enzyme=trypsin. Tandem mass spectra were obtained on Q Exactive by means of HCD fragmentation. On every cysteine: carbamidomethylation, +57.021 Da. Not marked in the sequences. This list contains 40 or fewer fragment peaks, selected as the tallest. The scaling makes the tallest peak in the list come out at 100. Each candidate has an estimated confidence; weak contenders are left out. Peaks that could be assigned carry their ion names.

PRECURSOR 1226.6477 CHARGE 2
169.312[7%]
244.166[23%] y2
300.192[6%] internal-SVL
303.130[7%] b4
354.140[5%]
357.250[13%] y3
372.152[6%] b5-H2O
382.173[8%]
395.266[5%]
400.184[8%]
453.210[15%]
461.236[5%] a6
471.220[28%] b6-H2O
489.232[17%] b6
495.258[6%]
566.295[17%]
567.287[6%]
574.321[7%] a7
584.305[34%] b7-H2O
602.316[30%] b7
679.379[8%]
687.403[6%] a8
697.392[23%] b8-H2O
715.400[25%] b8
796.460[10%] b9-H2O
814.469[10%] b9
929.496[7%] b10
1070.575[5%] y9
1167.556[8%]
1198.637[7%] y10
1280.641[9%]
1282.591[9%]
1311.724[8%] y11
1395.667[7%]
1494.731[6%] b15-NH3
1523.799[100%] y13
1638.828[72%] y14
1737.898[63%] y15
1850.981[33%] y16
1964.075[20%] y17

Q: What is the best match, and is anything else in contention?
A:
1. SSGASVLIVDPDLQENLEEVLPK, probability 0.99